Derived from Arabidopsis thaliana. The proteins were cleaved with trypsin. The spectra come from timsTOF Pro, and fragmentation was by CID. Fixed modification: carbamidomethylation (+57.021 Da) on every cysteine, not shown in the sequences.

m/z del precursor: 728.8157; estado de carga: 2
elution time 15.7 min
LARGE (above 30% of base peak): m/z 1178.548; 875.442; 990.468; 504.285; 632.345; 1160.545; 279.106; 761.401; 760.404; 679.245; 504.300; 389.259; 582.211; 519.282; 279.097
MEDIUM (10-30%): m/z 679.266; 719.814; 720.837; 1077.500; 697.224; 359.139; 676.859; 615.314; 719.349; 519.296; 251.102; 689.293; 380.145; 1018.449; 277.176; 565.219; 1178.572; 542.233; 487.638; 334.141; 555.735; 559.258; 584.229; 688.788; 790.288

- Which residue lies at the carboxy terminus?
  Residue: arginine (R).

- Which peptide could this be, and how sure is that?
  YDTSDDQQDITR
Confidence: firm, 99%

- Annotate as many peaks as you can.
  {"y3": 389.259, "y4": 504.285, "y5": 632.345, "y6": 760.404, "y7": 875.442, "y8": 990.468, "y9": 1077.500, "y10": 1178.548, "b2": 279.097, "b3": 380.145, "b5": 582.211, "b6": 697.224, "y5-NH3": 615.314, "y10-H2O": 1160.545, "a2": 251.102, "prec-H2O 2+": 719.814}

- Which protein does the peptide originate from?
  Ribulose bisphosphate carboxylase/oxygenase activase, chloroplastic (RCA, P10896), residues 76 to 87; the same sequence is also encoded elsewhere (other genes: 1).

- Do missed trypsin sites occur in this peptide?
  None.

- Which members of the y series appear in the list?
  y3, y4, y5, y6, y7, y8, y9 and y10.

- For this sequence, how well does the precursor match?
  Against the calculated m/z of 728.8130, the error is +3.8 ppm.